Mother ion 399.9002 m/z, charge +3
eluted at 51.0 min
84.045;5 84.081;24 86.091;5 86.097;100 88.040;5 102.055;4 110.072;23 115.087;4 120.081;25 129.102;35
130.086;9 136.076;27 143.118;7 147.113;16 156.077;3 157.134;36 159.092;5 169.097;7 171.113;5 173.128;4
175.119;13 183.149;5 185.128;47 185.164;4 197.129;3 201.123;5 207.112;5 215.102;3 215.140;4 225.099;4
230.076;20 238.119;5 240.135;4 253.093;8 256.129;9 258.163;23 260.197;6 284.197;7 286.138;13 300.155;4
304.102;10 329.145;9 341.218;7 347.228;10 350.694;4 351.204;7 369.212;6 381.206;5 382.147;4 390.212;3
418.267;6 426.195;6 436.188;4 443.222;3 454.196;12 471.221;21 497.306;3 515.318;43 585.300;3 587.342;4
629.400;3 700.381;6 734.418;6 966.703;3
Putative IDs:
  DNVAAIVPASLK (confidence 99%)
Modified residues: none; Formula: C53H92N14O17; Intensity explained: 52%; Bonds covered: 8 of 11; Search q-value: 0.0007; Residues whose order the peaks leave open: D1-N2, I6-V7
Fragment annotation:
84.045;5 [?] 84.081;24 [imm. K-NH3] 86.091;5 [?] 86.097;100 [imm. L/I] 88.040;5 [a1+] 102.055;4 [?] 110.072;23 [?] 115.087;4 [?] 120.081;25 [?] 129.102;35 [y1-H2O+]
130.086;9 [y1-NH3+] 136.076;27 [?] 143.118;7 [?] 147.113;16 [y1+] 156.077;3 [?] 157.134;36 [?] 159.092;5 [?] 169.097;7 [?] 171.113;5 [?] 173.128;4 [?]
175.119;13 [?] 183.149;5 [?] 185.128;47 [?] 185.164;4 [?] 197.129;3 [?] 201.123;5 [y4-NH3++] 207.112;5 [?] 215.102;3 [?] 215.140;4 [?] 225.099;4 [?]
230.076;20 [b2+] 238.119;5 [int. PAS-H2O] 240.135;4 [?] 253.093;8 [?] 256.129;9 [int. PAS] 258.163;23 [y5++] 260.197;6 [y2+] 284.197;7 [int. AIV] 286.138;13 [?] 300.155;4 [?]
304.102;10 [?] 329.145;9 [b3+] 341.218;7 [?] 347.228;10 [y3+] 350.694;4 [?] 351.204;7 [?] 369.212;6 [int. PASL] 381.206;5 [?] 382.147;4 [?] 390.212;3 [?]
418.267;6 [y4+] 426.195;6 [?] 436.188;4 [?] 443.222;3 [a5+] 454.196;12 [b5-NH3+] 471.221;21 [b5+] 497.306;3 [y5-H2O+] 515.318;43 [y5+] 585.300;3 [?] 587.342;4 [?]
629.400;3 [?] 700.381;6 [?] 734.418;6 [?] 966.703;3 [?]

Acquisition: Species sampled: Maribacter sp. MAR_2009_72. Sample conditions: strain: MAR_2009_72 (DSM 29384); material: cells; medium: HaHa_100V with 0.3 g/L casamino acids; treatment: galactose; dose: 2 g/L; time: harvest at OD600 0.25. Proteins were cut into peptides with trypsin. Instrument: Q Exactive HF, HCD.